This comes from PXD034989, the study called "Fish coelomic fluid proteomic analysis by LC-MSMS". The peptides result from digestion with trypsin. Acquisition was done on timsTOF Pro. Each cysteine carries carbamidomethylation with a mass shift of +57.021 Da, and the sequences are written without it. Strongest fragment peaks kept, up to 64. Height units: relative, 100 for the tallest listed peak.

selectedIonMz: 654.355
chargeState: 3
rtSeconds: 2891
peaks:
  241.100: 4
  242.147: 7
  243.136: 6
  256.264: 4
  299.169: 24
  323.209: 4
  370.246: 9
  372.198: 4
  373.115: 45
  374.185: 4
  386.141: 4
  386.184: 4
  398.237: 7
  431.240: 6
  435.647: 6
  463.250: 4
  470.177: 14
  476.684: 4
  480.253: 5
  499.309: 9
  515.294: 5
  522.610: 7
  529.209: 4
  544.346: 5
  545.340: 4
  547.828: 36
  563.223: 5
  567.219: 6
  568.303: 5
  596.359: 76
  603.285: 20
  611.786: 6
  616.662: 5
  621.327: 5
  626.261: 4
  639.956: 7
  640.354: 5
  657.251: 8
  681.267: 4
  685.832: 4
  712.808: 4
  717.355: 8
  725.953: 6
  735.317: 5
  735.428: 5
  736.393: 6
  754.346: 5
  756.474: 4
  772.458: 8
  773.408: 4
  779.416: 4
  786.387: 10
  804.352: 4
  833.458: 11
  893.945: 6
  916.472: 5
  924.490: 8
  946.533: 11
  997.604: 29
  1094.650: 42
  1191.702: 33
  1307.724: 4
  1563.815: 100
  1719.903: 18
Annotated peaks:
- y5, 544.346
- y7, 772.458
- y9, 997.604
- y9^2, 499.309
- y10, 1094.650
- y10^2, 547.828
- y11, 1191.702
- y11^2, 596.359
- y14, 1563.815
- y16, 1719.903
- y17^2, 924.490
- y17^3, 616.662
- b2, 242.147
- b3, 299.169
- b4, 398.237
- y14-H2O^2, 773.408
- a4, 370.246
- PPK internal, 323.209
- PCD internal, 373.115
- PCDPP internal, 567.219
- PKVEN internal, 568.303
Match: LQGVPCDPPPKVENAIVK, 0.99
Mods: only the fixed ones | Formula: C87H145N23O26S | Matched intensity: 65% | Bond coverage: 9 of 17 | Observed mass: 1960.043 Da | Residues the ladder does not order: P5-D7, P10-K11, V12-E13, N14-K18